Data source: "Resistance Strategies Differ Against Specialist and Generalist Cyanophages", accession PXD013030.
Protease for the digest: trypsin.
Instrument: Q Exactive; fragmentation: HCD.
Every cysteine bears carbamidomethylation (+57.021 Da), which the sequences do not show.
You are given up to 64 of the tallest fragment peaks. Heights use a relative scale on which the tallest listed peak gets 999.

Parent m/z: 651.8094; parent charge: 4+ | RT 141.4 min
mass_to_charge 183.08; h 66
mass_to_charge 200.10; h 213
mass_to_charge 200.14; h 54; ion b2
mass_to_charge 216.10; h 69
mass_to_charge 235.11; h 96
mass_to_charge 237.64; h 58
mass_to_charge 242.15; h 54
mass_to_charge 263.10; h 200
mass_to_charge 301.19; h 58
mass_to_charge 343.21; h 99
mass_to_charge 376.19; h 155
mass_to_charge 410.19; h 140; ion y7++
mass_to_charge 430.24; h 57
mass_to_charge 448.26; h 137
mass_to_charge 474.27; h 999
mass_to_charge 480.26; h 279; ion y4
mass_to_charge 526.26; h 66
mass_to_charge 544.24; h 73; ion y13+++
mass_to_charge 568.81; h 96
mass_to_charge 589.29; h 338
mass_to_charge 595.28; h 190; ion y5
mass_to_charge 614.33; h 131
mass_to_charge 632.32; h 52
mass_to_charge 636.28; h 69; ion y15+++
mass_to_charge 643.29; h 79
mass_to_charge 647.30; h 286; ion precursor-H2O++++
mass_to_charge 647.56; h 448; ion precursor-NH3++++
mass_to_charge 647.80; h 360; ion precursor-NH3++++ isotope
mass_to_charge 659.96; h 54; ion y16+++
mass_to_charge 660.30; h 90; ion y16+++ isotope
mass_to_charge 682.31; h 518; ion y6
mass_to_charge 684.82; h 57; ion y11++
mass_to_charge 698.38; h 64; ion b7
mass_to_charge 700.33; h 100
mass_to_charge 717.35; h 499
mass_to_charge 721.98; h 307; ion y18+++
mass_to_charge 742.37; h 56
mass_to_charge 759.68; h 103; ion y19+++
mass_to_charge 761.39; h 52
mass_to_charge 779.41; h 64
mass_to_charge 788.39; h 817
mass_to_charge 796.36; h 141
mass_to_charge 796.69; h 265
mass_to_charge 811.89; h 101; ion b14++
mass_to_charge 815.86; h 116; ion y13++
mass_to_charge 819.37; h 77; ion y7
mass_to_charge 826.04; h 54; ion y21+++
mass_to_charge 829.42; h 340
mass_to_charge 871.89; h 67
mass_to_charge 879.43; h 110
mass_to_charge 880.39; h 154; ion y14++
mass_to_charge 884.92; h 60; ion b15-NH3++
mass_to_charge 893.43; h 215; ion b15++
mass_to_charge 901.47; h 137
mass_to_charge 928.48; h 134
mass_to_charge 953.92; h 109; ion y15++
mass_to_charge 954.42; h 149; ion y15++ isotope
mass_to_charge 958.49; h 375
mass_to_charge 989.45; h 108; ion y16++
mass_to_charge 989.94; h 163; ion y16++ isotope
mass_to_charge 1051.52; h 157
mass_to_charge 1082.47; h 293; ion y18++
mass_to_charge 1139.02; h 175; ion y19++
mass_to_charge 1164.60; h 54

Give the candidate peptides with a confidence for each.
KAQLGEAFEFDRETYHSDGTFR
Chance of being right: 99%
Next best: none
Probable second peptide in the scan: ATKFPSFSQGLAQDPTTR (3+), giving 301.19 b3, 448.26 b4, 474.27 y4, 589.29 y5, 717.35 y6, 779.41 b7, 788.39 y7, 901.47 y8, 958.49 y9, 1051.52 b10, 1164.60 b11